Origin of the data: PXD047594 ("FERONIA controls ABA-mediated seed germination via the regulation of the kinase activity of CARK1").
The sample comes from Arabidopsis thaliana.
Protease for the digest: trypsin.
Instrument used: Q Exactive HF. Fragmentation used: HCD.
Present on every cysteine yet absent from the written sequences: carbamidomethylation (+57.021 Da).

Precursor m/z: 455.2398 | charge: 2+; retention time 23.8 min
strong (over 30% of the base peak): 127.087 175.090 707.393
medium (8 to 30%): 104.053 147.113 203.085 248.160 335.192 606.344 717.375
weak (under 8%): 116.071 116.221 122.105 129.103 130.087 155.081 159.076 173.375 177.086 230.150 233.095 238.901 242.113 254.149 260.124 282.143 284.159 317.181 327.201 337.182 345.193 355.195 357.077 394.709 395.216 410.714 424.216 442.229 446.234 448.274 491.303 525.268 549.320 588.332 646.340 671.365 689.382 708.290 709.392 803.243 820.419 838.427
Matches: {"AMTGTLSTK": 0.99}
Mods: none; Formula: C37H68N10O14S; Calculated mass: 908.4637 Da; Precursor mass error: +1.5 ppm; Matched intensity: 62%; Cleavages seen: 8 of 8; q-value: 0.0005; Protein match: Receptor-like cytoplasmic kinase 1 (CARK1, Q9LUT0); Organism: Arabidopsis thaliana; Measured neutral mass: 908.465 Da; Order taken from the database: none
Assignments:
- y1 +K, 147.113
- y2 +T, 248.160
- y3 +S, 335.192
- y4 +L, 448.274
- y5 +T, 549.320
- y6 +G, 606.344
- y7 +T, 707.393
- y8 +M, 838.427
- b2 +AM, 203.085
- y1-H2O, 129.103
- y1-NH3, 130.087
- y2-H2O, 230.150
- y3-H2O, 317.181
- y6-H2O, 588.332
- y7-H2O, 689.382
- y7-H2O^2, 345.193
- y8-H2O, 820.419
- y8-H2O^2, 410.714
- a2, 175.090
- precursor-H2O^2, 446.234
- internal TG, 159.076
- internal MT, 233.095
- internal TGT-H2O, 242.113
- internal TGT, 260.124
- Imm-M, 104.053